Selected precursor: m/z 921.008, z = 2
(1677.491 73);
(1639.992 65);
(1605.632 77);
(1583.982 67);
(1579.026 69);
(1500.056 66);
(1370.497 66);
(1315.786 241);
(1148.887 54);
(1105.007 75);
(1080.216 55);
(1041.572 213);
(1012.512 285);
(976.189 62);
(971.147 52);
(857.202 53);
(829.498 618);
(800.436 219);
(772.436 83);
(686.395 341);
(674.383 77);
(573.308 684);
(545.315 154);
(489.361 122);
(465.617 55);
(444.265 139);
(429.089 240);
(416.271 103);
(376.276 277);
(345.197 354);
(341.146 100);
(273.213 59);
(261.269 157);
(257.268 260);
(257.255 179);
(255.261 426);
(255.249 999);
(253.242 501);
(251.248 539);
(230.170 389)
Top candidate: [+229.1629]-DVELNPDPNEIK[+229.1629] (firm)
Mods: a TMT 6/10/11-plex tag on the N-terminus and a TMT 6/10/11-plex tag on K12 | Monoisotopic mass: 1839.9984 Da | Backbone bonds with an ion: 8 of 11 | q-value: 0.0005
Identified fragments:
(1677.491 73) ?;
(1639.992 65) ?;
(1605.632 77) ?;
(1583.982 67) ?;
(1579.026 69) ?;
(1500.056 66) ?;
(1370.497 66) ?;
(1315.786 241) ?;
(1148.887 54) ?;
(1105.007 75) ?;
(1080.216 55) ?;
(1041.572 213) y(7);
(1012.512 285) b(7);
(976.189 62) ?;
(971.147 52) ?;
(857.202 53) ?;
(829.498 618) y(5);
(800.436 219) b(5);
(772.436 83) a(5);
(686.395 341) b(4);
(674.383 77) ?;
(573.308 684) b(3);
(545.315 154) a(3);
(489.361 122) y(2);
(465.617 55) ?;
(444.265 139) b(2);
(429.089 240) ?;
(416.271 103) a(2);
(376.276 277) y(1);
(345.197 354) b(1);
(341.146 100) int(PNE);
(273.213 59) ?;
(261.269 157) ?;
(257.268 260) ?;
(257.255 179) ?;
(255.261 426) ?;
(255.249 999) ?;
(253.242 501) ?;
(251.248 539) ?;
(230.170 389) whole tag

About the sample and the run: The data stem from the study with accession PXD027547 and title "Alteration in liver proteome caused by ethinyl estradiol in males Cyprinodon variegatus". organism=Cyprinodon variegatus. Experimental condition: run type: fraction series; material: liver; sex: male; TMT mix: 5 ethinyl estradiol 100 ng/L pools and 5 solvent control (DMSO) pools; time: 7 days exposure. The protease used was trypsin. The mass spectrometer was LTQ Orbitrap Elite.